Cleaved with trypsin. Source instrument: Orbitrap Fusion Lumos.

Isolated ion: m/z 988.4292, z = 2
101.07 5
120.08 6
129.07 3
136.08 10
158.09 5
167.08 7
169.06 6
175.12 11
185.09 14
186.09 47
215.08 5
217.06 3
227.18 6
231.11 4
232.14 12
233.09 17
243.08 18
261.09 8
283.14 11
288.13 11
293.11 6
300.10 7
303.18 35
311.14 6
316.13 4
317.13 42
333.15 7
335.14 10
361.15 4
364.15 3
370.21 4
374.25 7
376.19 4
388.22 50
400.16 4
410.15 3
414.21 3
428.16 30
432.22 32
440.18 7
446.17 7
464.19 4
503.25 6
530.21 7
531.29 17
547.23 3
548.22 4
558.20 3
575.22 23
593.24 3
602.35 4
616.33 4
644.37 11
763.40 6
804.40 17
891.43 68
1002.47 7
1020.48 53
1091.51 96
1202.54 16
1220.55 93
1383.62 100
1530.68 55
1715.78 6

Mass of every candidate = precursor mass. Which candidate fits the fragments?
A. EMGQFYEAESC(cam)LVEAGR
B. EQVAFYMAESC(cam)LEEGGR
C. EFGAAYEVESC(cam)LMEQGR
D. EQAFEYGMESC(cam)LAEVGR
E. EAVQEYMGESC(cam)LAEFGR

A, EMGQFYEAESC(cam)LVEAGR. Matched b and y fragment ions: 17 for A, 2 for B, 2 for C, 7 for D and 2 for E.

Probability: 99%
Peak labels:
imm Q: 101.07
imm F: 120.08
internal-AG: 129.07
imm Y: 136.08
y1-17: 158.09
y1: 175.12
internal-GQ: 186.09
y2: 232.14
a2: 233.09
b2-18: 243.08
b2: 261.09
internal-FY-28: 283.14
internal-YE: 293.11
b3-18: 300.10
y3: 303.18
internal-FY: 311.14
internal-MGQ: 317.13
internal-GQF: 333.15
internal-SC(cam)L: 361.15
internal-YEA: 364.15
y4-18: 414.21
b4-18: 428.16
y4: 432.22
internal-FYE: 440.18
b4: 446.17
internal-MGQF: 464.19
y5: 531.29
b5-18: 575.22
b5: 593.24
y6: 644.37
y7: 804.40
y8: 891.43
y9-18: 1002.47
y9: 1020.48
y10: 1091.51
y11-18: 1202.54
y11: 1220.55
y12: 1383.62
y13: 1530.68
y15: 1715.78